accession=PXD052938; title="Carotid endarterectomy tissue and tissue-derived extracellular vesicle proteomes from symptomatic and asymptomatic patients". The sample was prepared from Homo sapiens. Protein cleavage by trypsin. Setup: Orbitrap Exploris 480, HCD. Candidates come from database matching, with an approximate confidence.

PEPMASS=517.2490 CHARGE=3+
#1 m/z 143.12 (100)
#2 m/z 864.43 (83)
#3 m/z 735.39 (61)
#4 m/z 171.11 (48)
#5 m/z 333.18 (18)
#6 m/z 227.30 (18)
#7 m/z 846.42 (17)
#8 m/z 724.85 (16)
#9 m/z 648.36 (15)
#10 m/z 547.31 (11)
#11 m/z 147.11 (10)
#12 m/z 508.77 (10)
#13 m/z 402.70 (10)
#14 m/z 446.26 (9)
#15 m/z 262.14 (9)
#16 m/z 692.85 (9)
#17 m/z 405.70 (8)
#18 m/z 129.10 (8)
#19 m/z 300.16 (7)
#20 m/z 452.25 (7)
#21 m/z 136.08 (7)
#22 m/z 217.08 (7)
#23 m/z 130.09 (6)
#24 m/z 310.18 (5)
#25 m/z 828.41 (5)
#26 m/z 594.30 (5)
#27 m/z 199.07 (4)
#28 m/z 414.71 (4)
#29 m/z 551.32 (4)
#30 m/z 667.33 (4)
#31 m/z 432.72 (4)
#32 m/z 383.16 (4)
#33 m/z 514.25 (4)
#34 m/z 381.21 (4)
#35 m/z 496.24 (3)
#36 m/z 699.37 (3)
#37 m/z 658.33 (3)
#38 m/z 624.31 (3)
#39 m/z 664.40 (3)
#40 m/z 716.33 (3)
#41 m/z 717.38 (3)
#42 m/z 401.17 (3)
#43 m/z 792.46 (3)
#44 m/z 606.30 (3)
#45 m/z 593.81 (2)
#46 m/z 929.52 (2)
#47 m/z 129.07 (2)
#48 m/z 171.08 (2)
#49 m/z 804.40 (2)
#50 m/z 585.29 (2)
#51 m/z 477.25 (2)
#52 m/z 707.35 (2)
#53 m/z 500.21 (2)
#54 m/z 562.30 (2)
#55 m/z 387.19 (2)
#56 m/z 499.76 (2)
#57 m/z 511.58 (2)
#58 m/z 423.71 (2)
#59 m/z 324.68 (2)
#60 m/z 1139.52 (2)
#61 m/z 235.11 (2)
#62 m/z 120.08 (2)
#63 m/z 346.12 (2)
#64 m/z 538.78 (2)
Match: TN(+0.98)EQM(+15.99)HQLVAAYK
Confidence: confident
Formula: C66H104N18O23S
Precursor mass error: +0.6 ppm
Bonds covered: 12 of 12
Source protein: Annexin A6 (ANXA6, P08133)
Protein positions: 123-135
Interpreted peaks: 724.85 y12^2, 147.11 y1, 692.85 y12-64^2, 129.10 y1-18, 452.25 y4, 136.08 Imm-Y, 217.08 b2, 130.09 y1-17, 310.18 y2, 594.30 y10-17^2, 199.07 b2-18, 551.32 y5, 667.33 y11^2, 381.21 y3, 658.33 y11-18^2, 664.40 y6, 716.33 y12-17^2, 792.46 y7, 929.52 y8, 500.21 b8^2, 511.58 parent-17^3, 346.12 b3, 538.78 y9^2